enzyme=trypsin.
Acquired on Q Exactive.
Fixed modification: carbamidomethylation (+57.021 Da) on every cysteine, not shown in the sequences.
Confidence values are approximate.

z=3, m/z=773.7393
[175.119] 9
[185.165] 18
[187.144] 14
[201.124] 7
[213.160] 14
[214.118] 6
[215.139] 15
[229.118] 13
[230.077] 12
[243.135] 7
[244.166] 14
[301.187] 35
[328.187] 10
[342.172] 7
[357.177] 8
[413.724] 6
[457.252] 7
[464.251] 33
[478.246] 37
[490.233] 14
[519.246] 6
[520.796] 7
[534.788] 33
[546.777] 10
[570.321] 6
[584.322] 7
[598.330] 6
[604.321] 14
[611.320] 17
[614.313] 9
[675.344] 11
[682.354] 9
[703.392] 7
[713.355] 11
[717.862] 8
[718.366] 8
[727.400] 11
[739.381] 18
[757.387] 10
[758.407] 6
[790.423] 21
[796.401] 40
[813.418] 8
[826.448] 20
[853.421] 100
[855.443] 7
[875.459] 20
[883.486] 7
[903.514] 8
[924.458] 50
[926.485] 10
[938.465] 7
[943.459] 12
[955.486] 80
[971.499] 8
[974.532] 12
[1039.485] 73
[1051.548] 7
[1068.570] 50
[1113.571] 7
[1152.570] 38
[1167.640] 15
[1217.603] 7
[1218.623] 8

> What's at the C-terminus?
K, that is, lysine.

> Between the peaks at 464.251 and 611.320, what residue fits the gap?
The residue matching the gap of 147.069 is phenylalanine (F), residue mass 147.068.

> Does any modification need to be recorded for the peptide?
Negative.

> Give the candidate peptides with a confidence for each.
AAAQKQDLELVLDAGGGAFYGPK
Probability correct: 0.99

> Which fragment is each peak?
{"185.165": "LV-CO internal", "201.124": "DL-CO internal", "213.160": "LV internal", "214.118": "b3", "215.139": "LE-CO internal", "229.118": "DL internal", "243.135": "LE internal", "244.166": "y2", "301.187": "y3", "328.187": "VLD internal", "357.177": "QDL internal", "413.724": "b8++", "464.251": "y4", "478.246": "b9++", "534.788": "b10++", "584.322": "b11++", "598.330": "b6", "611.320": "y5", "682.354": "y6", "713.355": "b7", "739.381": "y7", "796.401": "y8", "826.448": "b8", "853.421": "y9", "924.458": "y10", "938.465": "b9-NH3", "955.486": "b9", "1039.485": "y11", "1051.548": "b10-NH3", "1068.570": "b10", "1152.570": "y12", "1167.640": "b11"}

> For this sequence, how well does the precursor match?
The error is +2.3 ppm, given a calculated m/z of 773.7375.

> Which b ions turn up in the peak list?
b3, b6, b7, b8, b9, b10 and b11.